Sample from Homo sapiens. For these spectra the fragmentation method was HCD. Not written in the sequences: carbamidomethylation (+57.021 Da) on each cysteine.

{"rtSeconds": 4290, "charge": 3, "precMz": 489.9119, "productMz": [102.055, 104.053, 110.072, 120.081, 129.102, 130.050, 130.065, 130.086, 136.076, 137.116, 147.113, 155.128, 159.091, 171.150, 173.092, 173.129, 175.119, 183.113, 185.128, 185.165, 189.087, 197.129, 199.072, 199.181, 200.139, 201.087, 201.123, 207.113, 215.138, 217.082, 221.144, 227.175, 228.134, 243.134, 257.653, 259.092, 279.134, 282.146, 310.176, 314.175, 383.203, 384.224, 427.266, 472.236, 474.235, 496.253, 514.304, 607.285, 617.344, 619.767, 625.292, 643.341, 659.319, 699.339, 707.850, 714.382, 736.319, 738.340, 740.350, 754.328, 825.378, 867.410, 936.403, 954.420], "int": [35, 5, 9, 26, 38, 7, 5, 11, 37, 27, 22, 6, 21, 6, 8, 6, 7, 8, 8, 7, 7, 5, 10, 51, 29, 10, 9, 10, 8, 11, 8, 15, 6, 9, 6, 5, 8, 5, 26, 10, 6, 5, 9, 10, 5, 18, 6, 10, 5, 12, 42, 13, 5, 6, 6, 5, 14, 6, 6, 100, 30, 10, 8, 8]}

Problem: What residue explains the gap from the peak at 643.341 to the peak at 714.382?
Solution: Taking the difference yields 71.041, in agreement with alanine (A), residue mass 71.037.

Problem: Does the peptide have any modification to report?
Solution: No.

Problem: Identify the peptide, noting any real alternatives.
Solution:
* AKNISEAEEWYK (0.99)

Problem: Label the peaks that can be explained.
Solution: [(147.11, "y1"), (310.18, "y2"), (496.25, "y3"), (625.29, "y4"), (825.38, "y6"), (954.42, "y7"), (200.14, "b2"), (427.27, "b4"), (514.30, "b5"), (257.65, "b5^2"), (643.34, "b6"), (714.38, "b7"), (129.10, "y1-18"), (130.09, "y1-17"), (607.29, "y4-18"), (936.40, "y7-18"), (183.11, "b2-17"), (173.09, "int EA-28"), (173.13, "int IS-28"), (189.09, "int SE-28"), (199.07, "int SE-18"), (201.09, "int EA"), (201.12, "int IS"), (217.08, "int SE"), (228.13, "int NI"), (259.09, "int EE"), (102.06, "imm E"), (136.08, "imm Y"), (159.09, "imm W")]

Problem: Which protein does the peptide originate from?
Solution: Desmin (DES, P17661), residues 286 to 297.

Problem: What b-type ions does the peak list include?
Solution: b2, b4, b5, b6 and b7.

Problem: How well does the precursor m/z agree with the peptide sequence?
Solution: The expected m/z is 489.9087, making the error +6.6 ppm.

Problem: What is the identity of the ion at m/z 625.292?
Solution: m/z 625.292 represents y4, namely the last 4 residues (EWYK), charge 1+.